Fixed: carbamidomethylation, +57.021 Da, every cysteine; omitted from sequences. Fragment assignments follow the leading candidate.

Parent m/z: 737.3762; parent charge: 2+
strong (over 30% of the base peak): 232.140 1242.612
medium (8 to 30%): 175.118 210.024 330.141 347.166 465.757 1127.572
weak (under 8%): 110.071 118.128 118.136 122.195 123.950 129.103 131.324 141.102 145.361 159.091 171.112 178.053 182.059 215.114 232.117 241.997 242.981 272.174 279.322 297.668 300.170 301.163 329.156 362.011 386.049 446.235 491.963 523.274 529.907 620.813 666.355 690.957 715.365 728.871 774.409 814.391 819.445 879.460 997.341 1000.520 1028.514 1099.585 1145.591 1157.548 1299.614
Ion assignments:
159.091 → immonium W
175.118 → y1
215.114 → y2-NH3
232.140 → y2
272.174 → a2
300.170 → b2
329.156 → y3-H2O
330.141 → y3-NH3
347.166 → y3
446.235 → y4
465.757 → y8 2+
523.274 → y9 2+
774.409 → y7
1000.520 → a8
1028.514 → b8
1099.585 → a9
1127.572 → b9
1157.548 → y10-NH3
1242.612 → b10
Shortlist:
- LWEDRNTLVN[Deamidated]GR - 0.99
Elemental formula: C63H100N20O21 | Theoretical neutral mass: 1472.7372 Da | Precursor mass error: +0.4 ppm | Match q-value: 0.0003 | Precursor neutral mass: 1472.738 Da | Order taken from the database: L1-W2, N6-L8

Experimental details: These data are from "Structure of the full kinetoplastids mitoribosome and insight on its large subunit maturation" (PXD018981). Species listed for the study: Leishmania tarentolae and Trypanosoma cruzi cruzi. Proteins precipitated in cold ammonium acetate/methanol, digested with trypsin, analysed by nanoLC-MS/MS on a Q Exactive Plus with EASY-nanoLC 1000, label-free. Digestion protease: trypsin.